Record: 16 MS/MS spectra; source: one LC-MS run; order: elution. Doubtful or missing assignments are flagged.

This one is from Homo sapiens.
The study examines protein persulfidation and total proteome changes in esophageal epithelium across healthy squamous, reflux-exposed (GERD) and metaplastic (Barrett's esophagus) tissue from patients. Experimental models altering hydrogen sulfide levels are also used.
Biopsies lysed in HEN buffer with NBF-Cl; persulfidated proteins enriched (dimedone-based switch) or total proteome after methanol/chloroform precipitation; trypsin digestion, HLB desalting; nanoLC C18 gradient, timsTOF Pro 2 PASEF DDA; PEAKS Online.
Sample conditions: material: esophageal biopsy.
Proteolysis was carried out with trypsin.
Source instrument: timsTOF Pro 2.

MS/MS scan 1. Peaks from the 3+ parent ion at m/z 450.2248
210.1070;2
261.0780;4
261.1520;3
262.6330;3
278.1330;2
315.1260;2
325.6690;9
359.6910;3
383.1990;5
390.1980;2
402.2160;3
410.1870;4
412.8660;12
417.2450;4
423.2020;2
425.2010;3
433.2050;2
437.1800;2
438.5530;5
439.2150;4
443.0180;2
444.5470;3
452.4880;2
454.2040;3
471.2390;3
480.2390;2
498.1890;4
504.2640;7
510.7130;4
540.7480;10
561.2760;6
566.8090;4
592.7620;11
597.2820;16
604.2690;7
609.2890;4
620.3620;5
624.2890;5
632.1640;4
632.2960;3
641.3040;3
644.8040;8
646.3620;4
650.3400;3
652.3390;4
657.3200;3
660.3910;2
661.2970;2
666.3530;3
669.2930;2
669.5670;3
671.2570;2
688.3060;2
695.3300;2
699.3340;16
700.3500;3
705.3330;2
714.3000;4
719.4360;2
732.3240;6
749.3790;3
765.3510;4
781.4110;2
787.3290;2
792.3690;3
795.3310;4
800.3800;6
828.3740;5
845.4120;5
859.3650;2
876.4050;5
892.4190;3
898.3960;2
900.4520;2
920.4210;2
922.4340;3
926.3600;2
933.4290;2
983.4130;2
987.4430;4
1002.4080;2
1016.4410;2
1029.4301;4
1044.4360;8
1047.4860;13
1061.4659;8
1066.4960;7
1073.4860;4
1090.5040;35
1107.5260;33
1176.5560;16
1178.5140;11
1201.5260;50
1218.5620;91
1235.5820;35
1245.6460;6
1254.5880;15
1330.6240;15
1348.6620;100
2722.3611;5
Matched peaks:
261.1520 → y3^2
315.1260 → internal QGE
325.6690 → y4^2
444.5470 → precursor-17^3
504.2640 → y3-17
609.2890 → y9-18^2
650.3400 → y4
699.3340 → b6
765.3510 → y5
800.3800 → a7
828.3740 → b7
1090.5040 → y8-17
1107.5260 → y8
1218.5620 → y9-17
1235.5820 → y9
1348.6620 → precursor
Call: LQGERDEW(kyn)RR
Confidence: good
Other contenders: nothing close
Monoisotopic mass: 1347.6644 Da; Bond coverage: 5 of 9

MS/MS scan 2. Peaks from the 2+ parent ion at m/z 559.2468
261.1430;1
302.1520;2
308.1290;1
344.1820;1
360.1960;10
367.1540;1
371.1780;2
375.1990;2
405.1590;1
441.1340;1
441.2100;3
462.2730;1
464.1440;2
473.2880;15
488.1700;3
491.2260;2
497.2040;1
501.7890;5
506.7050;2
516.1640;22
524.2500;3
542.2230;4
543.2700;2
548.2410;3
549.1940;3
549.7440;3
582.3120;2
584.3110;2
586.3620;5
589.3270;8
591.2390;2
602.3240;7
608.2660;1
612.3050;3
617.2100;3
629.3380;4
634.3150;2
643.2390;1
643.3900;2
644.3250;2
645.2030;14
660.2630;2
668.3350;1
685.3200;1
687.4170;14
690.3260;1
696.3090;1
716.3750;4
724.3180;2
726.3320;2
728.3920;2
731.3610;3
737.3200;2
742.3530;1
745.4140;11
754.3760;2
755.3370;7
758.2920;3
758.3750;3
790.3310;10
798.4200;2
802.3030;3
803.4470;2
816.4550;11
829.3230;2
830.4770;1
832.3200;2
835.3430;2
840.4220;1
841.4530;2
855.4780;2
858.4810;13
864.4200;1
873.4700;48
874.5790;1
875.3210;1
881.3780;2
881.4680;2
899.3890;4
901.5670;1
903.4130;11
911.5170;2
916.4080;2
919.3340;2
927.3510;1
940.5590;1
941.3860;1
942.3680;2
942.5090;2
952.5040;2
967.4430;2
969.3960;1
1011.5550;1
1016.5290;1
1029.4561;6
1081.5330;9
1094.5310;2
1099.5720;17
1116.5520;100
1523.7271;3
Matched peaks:
360.1960 → y3
473.2880 → y4
488.1700 → a4
516.1640 → b4
584.3110 → y5-18
602.3240 → y5
617.2100 → a5
645.2030 → b5
737.3200 → y6-18
755.3370 → y6
758.2920 → b6
829.3230 → b7
Call: AQYEEIANR plus an aluminium ion in place of three protons (+23.958 Da), site not determined
Confidence: good
Other contenders: nothing close

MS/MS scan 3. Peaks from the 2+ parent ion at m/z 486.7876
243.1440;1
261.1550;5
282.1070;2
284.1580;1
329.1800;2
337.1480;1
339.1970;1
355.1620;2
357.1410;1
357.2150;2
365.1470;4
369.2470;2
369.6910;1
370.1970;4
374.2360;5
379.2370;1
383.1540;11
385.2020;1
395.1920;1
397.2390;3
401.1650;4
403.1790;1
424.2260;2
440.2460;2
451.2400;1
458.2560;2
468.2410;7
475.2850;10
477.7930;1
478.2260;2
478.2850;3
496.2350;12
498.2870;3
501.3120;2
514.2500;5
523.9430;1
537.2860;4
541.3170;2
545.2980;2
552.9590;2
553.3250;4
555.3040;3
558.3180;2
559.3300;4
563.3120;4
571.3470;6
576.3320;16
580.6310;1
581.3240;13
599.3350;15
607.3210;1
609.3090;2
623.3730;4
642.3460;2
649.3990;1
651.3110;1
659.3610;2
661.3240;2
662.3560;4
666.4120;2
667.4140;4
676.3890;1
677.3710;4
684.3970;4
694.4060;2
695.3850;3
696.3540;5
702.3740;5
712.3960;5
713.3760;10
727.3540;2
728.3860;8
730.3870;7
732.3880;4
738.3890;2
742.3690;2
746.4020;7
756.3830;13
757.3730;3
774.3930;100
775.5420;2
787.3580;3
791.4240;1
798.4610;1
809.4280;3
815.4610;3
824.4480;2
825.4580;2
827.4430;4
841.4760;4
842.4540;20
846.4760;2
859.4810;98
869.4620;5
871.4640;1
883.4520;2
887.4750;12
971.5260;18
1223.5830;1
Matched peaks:
243.1440 → y2-18
261.1550 → y2
284.1580 → internal IS(-h2o)T
329.1800 → internal TLN
339.1970 → y6^2
357.2150 → y3-17
369.2470 → a4
374.2360 → y3
379.2370 → b4-18
385.2020 → internal IS(-h2o)TT
397.2390 → b4
458.2560 → y4-17
475.2850 → y4
498.2870 → b5
558.3180 → y5-18
576.3320 → y5
581.3240 → b6-18
599.3350 → b6
659.3610 → y6-18
677.3710 → y6
694.4060 → b7-18
728.3860 → y7-18
746.4020 → y7
809.4280 → b8-17
841.4760 → y8-18
842.4540 → y8-17
859.4810 → y8
Call: IIS(-h2o)TTTLNK
Confidence: fair
Other contenders: IIST(-h2o)TTLNK (speculative)
Too few site-determining ions to place the modification firmly.

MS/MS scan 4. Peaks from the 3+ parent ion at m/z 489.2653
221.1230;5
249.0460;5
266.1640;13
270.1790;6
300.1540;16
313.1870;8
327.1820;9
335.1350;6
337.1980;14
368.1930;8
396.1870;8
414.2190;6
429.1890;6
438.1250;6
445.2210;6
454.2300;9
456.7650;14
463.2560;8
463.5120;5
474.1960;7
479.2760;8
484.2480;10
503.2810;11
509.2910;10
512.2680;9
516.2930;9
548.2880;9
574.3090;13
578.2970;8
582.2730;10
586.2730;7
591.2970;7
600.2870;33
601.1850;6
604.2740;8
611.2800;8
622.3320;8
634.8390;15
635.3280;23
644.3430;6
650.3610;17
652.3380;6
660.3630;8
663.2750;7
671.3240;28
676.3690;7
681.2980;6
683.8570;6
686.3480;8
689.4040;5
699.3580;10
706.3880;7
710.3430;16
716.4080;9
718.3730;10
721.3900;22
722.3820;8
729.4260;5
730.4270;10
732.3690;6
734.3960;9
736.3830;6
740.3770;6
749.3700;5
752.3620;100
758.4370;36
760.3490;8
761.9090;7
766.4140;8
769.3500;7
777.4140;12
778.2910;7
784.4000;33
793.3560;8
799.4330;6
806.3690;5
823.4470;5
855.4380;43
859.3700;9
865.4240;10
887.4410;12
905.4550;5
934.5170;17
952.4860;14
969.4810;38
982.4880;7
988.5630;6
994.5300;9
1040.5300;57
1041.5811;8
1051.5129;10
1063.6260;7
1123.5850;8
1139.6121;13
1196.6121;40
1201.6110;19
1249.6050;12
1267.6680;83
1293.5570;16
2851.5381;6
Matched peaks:
270.1790 → b3
335.1350 → y2
337.1980 → internal AHK
445.2210 → y3-18
582.2730 → y4-18
600.2870 → y4
671.3240 → y5
683.8570 → y13^2
784.4000 → y6
855.4380 → y7
969.4810 → y8
1040.5300 → y9
1139.6121 → y10
1196.6121 → y11
1267.6680 → y12
Call: VVAGVANALAHKYH(ox)
Confidence: fair
Other contenders: nothing close

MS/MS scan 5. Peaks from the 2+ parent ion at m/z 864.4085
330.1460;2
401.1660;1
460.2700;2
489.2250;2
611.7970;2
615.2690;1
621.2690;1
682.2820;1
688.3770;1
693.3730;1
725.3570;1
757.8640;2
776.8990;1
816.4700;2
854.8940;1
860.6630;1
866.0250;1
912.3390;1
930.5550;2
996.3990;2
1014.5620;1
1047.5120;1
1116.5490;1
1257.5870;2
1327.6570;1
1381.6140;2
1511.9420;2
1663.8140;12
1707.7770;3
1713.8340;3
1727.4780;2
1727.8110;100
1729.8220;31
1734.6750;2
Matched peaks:
460.2700 → y4
611.7970 → y10-18^2
688.3770 → y6
816.4700 → y7
1381.6140 → b12
Call: DVDSAYM(ox)NKVELQ(deam)AK
Confidence: fair
Other contenders: nothing close

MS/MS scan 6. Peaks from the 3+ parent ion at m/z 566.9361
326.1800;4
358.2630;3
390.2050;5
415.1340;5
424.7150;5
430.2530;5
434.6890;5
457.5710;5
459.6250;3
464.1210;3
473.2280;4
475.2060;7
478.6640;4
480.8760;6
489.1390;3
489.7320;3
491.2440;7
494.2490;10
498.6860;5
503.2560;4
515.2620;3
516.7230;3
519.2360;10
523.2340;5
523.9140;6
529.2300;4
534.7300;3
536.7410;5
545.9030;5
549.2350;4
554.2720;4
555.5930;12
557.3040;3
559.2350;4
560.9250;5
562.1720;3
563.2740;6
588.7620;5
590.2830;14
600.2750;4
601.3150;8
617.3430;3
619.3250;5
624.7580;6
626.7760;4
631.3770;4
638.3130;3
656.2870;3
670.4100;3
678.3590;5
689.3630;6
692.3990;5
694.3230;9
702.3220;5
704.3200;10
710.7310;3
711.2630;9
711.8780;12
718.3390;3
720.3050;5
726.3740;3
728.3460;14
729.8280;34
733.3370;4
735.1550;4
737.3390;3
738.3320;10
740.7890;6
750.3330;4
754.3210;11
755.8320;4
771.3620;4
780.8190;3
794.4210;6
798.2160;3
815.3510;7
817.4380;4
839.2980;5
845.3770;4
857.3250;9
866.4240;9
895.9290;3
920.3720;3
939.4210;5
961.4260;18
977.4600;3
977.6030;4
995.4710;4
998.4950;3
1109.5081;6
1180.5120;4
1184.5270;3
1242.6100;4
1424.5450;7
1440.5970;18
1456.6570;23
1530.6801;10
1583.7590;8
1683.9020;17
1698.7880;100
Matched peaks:
390.2050 → y3
424.7150 → b7-18^2
560.9250 → precursor-18^3
590.2830 → y5
704.3200 → y6
738.3320 → b6
754.3210 → b13-17^2
815.3510 → y7-18
866.4240 → b7
977.4600 → b8-18
995.4710 → b8
1109.5081 → b9
1698.7880 → precursor
Call: LQPLDFKENAEQSR and an aluminium ion in place of three protons (+23.958 Da), position not fixed by the fragments
Confidence: tentative
Other contenders: nothing close

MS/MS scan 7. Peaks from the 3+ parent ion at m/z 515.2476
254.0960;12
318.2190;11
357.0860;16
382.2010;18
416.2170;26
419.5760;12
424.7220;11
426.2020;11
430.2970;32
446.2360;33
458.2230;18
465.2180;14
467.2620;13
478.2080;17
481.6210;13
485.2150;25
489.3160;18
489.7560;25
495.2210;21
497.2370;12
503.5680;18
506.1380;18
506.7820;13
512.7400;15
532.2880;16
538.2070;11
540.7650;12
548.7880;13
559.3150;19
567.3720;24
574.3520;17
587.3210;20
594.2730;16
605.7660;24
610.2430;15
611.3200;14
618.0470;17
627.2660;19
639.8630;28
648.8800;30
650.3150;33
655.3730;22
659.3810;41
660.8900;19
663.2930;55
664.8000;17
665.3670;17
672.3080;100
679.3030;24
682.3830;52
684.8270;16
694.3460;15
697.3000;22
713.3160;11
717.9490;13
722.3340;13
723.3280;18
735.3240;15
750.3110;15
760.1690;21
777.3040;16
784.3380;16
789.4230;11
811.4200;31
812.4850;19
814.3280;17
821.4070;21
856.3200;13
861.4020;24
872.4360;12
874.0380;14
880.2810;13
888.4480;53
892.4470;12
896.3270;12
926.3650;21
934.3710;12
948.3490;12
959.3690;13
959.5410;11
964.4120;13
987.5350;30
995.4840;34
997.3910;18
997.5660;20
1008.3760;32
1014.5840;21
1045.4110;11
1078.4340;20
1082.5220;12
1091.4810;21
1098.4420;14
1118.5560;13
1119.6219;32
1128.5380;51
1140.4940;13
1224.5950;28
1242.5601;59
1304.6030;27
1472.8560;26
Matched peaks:
416.2170 → b4
430.2970 → y4
663.2930 → y11-18^2
665.3670 → y6-17
672.3080 → y11^2
682.3830 → y6
811.4200 → y7
959.3690 → b8-18
995.4840 → y8-18
1128.5380 → y9
1242.5601 → y10
Call: SLTNDW(ox)EDHLAVK
Confidence: fair
Other contenders: nothing close

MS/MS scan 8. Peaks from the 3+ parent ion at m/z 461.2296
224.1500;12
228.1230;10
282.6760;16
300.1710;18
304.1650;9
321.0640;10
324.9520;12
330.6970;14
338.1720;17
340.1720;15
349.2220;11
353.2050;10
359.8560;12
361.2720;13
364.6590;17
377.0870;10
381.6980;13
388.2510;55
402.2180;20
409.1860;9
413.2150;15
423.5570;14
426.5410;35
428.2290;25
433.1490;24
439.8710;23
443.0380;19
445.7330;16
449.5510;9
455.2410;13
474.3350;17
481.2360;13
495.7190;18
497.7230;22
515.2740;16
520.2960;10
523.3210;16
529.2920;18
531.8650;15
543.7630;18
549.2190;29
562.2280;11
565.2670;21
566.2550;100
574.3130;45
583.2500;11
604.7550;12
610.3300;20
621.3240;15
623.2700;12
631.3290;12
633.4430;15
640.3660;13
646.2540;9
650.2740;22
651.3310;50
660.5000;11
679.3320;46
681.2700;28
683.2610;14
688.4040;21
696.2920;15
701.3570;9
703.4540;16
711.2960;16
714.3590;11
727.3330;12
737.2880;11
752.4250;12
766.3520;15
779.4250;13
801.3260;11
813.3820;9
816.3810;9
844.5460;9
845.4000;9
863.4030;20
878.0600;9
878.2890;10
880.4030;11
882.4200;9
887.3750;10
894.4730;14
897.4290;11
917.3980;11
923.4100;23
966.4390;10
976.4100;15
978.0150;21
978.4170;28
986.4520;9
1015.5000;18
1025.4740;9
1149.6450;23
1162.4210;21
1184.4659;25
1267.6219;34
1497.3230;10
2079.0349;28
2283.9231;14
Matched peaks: -
Call: unassigned

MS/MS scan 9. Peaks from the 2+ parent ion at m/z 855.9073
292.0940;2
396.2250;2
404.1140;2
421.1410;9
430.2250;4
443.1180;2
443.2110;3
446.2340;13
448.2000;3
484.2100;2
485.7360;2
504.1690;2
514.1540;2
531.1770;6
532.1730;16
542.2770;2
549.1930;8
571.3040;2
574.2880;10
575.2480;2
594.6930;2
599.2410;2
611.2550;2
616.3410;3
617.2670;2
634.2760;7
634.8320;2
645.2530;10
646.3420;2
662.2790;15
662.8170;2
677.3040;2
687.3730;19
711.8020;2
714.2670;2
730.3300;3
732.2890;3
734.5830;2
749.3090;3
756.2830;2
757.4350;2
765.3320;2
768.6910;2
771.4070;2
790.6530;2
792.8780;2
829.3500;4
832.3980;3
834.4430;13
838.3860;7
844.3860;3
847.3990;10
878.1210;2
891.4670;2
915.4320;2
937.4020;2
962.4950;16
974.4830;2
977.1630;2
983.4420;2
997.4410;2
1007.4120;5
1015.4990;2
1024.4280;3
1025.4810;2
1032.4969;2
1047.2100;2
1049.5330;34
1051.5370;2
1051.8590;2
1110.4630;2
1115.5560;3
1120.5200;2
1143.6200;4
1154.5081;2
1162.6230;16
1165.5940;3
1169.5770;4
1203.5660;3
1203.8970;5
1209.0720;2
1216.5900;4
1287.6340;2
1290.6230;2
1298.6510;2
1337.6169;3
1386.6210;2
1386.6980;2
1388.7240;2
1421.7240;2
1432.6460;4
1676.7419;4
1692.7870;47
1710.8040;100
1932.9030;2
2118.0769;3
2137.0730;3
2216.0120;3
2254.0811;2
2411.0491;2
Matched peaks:
292.0940 → b2
404.1140 → b3-17
421.1410 → b3
446.2340 → y4
531.1770 → b4-18
532.1730 → b4-17
549.1930 → b4
574.2880 → y5
645.2530 → b5-17
662.2790 → b5
687.3730 → y6
732.2890 → b6-17
749.3090 → b6
834.4430 → y7
847.3990 → precursor-17^2
962.4950 → y8
1007.4120 → b8-17
1024.4280 → b8
1032.4969 → y9-17
1049.5330 → y9
1162.6230 → y10
1710.8040 → precursor
Call: QM(diox)EQISQFLQAAER
Confidence: good
Other contenders: nothing close
Monoisotopic mass: 1709.8043 Da; Bond coverage: 9 of 13

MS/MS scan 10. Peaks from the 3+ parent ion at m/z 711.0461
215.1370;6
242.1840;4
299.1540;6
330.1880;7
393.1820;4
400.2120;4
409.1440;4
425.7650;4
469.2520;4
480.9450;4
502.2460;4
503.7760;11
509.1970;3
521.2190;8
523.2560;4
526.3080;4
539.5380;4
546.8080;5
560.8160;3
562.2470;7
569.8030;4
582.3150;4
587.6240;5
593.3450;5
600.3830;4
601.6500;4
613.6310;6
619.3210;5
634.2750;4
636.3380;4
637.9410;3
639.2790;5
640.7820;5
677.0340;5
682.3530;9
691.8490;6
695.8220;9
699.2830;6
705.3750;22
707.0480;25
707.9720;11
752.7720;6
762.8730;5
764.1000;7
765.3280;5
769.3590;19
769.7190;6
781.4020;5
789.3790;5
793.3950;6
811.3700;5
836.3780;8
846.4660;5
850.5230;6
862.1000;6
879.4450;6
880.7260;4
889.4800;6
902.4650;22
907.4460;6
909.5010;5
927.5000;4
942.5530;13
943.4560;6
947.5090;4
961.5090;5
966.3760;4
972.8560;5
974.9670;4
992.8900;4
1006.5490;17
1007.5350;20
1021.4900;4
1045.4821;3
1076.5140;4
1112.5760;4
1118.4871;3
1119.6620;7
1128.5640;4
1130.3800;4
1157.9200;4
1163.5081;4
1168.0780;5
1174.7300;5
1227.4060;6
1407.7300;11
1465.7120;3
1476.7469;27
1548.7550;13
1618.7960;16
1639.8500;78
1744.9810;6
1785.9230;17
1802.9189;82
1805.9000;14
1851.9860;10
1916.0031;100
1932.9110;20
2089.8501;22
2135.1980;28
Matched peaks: -
Call: no peptide assigned

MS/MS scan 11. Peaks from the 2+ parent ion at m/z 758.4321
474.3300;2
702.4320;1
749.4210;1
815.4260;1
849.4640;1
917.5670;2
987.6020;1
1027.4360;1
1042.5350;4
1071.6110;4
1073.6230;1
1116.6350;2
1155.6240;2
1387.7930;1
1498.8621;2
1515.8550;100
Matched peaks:
474.3300 → y4
702.4320 → y6
749.4210 → precursor-18^2
987.6020 → y9
1042.5350 → b10
1116.6350 → y10
1155.6240 → b11
1387.7930 → y13
1515.8550 → precursor
Call: KGVDEATIIDILTK
Confidence: good
Other contenders: nothing close
Monoisotopic mass: 1514.8556 Da; Bond coverage: 6 of 13; Cleavage: one end was not made by the enzyme

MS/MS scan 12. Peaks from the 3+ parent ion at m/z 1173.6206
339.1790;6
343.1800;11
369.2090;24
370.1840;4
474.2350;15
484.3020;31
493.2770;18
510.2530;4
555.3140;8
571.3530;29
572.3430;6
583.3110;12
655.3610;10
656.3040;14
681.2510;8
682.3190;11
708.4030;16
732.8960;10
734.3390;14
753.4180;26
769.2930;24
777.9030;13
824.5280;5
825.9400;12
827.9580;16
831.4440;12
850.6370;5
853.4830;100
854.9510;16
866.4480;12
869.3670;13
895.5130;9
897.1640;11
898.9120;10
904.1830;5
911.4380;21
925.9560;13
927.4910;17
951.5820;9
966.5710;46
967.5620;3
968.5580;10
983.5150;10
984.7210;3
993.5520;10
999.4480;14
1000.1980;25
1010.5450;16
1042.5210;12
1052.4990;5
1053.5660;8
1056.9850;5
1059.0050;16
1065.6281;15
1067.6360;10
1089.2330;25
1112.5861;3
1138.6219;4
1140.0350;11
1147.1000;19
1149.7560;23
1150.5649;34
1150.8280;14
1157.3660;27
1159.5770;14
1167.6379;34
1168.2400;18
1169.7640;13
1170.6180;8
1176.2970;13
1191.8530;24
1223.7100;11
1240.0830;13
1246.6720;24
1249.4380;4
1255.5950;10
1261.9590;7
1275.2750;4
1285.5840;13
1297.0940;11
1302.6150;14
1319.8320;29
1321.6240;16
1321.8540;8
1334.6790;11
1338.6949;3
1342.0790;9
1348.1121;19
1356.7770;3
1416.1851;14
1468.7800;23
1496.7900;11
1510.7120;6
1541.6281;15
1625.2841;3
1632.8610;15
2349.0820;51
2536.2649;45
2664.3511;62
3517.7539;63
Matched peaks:
571.3530 → y5
583.3110 → b6
753.4180 → b8
825.9400 → y16^2
853.4830 → y8
966.5710 → y9
993.5520 → b11-17
1010.5450 → b11
1065.6281 → y10
1138.6219 → b12
1147.1000 → y24^2
1167.6379 → precursor-17^3
1223.7100 → y12
1632.8610 → y16-18
Call: AQAALQAVSAVQSGSLALSGGPSNEGTVLPGQSPVLR as its M+1 isotope
Confidence: fair
Other contenders: AQAALQAVSAVQ(deam)SGSLALSGGPSNEGTVLPGQSPVLR (speculative)

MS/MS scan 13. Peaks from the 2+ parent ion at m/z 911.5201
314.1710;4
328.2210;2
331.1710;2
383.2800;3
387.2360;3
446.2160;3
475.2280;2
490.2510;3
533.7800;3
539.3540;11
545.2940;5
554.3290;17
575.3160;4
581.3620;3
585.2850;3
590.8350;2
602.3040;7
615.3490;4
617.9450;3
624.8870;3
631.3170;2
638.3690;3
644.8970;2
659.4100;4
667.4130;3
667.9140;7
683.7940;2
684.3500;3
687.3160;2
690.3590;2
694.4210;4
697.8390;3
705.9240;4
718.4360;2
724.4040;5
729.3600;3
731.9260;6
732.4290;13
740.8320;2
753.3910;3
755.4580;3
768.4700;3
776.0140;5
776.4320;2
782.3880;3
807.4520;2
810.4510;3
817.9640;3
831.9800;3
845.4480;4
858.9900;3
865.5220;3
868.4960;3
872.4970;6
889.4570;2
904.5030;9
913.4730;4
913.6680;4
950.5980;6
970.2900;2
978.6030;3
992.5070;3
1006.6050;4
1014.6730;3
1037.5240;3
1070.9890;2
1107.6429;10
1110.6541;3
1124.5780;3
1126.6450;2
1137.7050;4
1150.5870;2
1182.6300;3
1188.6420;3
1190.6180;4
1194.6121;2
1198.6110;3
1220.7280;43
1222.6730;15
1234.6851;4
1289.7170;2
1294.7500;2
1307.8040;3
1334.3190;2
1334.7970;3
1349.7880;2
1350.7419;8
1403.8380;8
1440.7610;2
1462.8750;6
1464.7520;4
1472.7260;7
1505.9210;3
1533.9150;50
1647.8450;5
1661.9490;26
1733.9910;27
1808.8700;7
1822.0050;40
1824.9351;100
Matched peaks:
314.1710 → internal ALE
539.3540 → b5
554.3290 → b11^2
585.2850 → y6-17
602.3040 → y6
667.4130 → b13^2
731.9260 → b14^2
817.9640 → y16-17^2
865.5220 → b9
978.6030 → b10
1107.6429 → b11
1220.7280 → b12
1462.8750 → b14
1533.9150 → b15
1661.9490 → b16
Call: IGLVRPGTALELLEAQAA
Confidence: good
Other contenders: nothing close
Monoisotopic mass: 1821.0360 Da; Bond coverage: 9 of 17; Cleavage: one end was not made by the enzyme

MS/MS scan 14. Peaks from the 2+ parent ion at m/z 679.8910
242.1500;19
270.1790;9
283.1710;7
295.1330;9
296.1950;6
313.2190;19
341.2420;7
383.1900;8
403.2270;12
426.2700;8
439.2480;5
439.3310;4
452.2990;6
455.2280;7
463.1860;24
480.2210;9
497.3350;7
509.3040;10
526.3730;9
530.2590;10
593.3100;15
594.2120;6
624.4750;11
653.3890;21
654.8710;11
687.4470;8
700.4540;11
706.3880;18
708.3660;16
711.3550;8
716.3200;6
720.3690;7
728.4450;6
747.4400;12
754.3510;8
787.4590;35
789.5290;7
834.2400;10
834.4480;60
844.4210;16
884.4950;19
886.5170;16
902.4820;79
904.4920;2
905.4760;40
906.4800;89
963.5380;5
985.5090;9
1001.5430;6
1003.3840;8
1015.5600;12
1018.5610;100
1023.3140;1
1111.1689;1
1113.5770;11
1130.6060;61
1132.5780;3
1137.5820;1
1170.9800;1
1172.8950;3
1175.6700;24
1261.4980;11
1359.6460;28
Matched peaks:
242.1500 → b3
270.1790 → internal LGV
426.2700 → internal LAQL
463.1860 → y3-17
480.2210 → y3
593.3100 → y4
653.3890 → b7
706.3880 → y5
834.4480 → y6
905.4760 → y7
1001.5430 → y8-17
1018.5610 → y8
Call: ALGVLAQLIW(diox)SR
Confidence: good
Other contenders: nothing close
Monoisotopic mass: 1357.7718 Da; Bond coverage: 7 of 11

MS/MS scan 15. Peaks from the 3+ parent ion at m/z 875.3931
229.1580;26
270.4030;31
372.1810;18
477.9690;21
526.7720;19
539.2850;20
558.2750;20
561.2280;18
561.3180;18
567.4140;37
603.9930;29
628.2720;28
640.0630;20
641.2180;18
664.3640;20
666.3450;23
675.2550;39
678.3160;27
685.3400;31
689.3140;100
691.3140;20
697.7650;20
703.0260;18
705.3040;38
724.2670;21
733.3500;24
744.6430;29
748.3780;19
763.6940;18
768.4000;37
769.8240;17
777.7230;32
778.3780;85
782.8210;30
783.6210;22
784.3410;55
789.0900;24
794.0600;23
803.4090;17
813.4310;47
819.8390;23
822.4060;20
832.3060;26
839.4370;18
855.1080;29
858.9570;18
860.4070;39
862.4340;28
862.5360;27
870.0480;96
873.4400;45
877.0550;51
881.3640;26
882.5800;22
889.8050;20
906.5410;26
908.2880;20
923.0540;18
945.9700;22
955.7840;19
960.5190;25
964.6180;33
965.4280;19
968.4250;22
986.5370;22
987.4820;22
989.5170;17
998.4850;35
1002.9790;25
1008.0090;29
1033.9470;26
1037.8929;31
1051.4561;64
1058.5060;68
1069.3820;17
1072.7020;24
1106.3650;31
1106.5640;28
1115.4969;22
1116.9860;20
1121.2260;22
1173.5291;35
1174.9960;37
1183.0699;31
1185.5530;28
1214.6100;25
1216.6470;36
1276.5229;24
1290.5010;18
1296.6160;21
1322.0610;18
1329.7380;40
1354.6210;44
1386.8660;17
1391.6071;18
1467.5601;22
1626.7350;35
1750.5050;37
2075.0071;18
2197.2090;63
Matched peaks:
689.3140 → y6
873.4400 → y8
987.4820 → y9
1116.9860 → y20^2
1214.6100 → y12
1467.5601 → b12
Call: IYDDDFFQNLDGVANALDNVDAR with an aluminium ion in place of three protons (+23.958 Da) (unlocalised)
Confidence: tentative
Other contenders: nothing close

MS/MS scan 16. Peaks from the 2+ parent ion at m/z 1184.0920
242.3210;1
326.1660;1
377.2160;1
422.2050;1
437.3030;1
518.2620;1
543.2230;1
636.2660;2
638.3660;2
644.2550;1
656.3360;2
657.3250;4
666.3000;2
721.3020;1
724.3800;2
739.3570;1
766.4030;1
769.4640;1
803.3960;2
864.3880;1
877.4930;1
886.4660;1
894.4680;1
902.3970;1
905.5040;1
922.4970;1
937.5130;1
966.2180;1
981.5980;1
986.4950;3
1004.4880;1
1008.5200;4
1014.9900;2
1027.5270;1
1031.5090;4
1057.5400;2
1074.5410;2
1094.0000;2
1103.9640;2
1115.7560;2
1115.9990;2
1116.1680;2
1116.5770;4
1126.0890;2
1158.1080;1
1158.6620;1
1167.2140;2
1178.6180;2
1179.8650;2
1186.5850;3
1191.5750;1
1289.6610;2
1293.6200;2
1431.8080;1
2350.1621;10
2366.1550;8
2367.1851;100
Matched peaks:
377.2160 → y3
656.3360 → b7
766.4030 → y6
803.3960 → b8
894.4680 → y7
1008.5200 → y8
1074.5410 → b11
1178.6180 → y10
1293.6200 → y11
2367.1851 → precursor
Call: GAGELLDFSLADAVNQEFLTTR
Confidence: good
Other contenders: nothing close
Monoisotopic mass: 2366.1754 Da; Bond coverage: 8 of 21; Cleavage: one end was not made by the enzyme